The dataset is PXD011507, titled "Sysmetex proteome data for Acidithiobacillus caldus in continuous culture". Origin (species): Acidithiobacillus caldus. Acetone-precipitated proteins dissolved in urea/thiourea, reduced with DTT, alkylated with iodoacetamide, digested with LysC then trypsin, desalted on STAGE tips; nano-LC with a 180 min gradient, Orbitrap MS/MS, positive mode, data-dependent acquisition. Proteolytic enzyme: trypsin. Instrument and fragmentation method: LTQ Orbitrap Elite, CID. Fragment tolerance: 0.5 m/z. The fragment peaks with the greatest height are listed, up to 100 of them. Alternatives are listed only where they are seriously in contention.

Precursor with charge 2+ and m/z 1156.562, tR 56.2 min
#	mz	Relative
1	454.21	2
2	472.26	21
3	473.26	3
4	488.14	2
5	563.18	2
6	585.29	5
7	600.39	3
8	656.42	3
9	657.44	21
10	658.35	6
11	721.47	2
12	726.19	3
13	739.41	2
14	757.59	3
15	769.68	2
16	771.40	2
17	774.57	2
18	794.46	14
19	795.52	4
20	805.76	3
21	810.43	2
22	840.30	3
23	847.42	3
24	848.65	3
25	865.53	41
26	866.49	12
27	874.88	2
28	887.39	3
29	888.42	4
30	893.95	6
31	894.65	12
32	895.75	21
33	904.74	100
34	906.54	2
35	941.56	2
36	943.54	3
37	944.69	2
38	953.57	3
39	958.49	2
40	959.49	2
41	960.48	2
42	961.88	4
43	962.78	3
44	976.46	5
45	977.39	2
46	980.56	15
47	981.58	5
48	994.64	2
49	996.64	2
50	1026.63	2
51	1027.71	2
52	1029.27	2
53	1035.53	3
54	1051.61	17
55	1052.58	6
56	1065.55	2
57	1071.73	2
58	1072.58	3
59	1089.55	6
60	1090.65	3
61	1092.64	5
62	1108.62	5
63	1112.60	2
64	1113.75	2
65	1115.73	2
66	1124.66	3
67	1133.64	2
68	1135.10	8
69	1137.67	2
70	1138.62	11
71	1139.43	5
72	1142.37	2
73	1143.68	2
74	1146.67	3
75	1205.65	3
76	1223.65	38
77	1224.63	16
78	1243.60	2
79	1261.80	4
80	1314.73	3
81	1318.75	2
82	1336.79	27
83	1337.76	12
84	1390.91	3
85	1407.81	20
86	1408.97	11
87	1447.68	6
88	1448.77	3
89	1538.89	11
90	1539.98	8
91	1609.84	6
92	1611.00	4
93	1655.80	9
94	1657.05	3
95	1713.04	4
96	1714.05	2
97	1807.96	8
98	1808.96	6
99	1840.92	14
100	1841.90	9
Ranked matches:
- AGNFDPTAMALATADAHGQPSLR	high
Formula: C98H154N30O33S
Monoisotopic mass: 2311.1015 Da
Share of listed intensity explained: 78%
Measured neutral mass: 2311.109 Da
Stretches of unproven order: A1-G2, F4-D5, P6-T7, A12-T13, P20-R23
Matched peaks: 904.74 [y18²⁺] | 865.53 [y8] | 1223.65 [y12] | 1336.79 [y13] | 657.44 [y6] | 472.26 [y4] | 895.75 [y18-H2O²⁺] | 1407.81 [y14] | 1051.61 [y10] | 1224.63 [y12+i] | 980.56 [y9] | 794.46 [y7] | 1840.92 [b19] | 866.49 [y8+i] | 1337.76 [y13+i] | 1538.89 [y15] | 1408.97 [y14+i] | 1841.90 [b19+i] | 1655.80 [b17] | 1539.98 [y15+i] | 1807.96 [y18] | 1808.96 [y18+i] | 1089.55 [b11] | 658.35 [y6+i] | 1052.58 [y10+i] | 1609.84 [y16] | 1447.68 [b15] | 981.58 [y9+i] | 976.46 [b10] | 1092.64 [y21²⁺] | 585.29 [b6-NH3] | 888.42 [b9-NH3] | 795.52 [y7+i] | 1261.80 [b13] | 1611.00 [y16+i] | 1035.53 [y20²⁺] | 1205.65 [y12-H2O] | 1314.73 [b14-H2O] | 600.39 [y5] | 1072.58 [b11-NH3] | 473.26 [y4+i] | 887.39 [b9-H2O] | 1448.77 [b15+i] | 1090.65 [b11+i] | 959.49 [b10-NH3] | 1318.75 [y13-H2O] | 1243.60 [b13-H2O] | 958.49 [b10-H2O] | 977.39 [b10+i]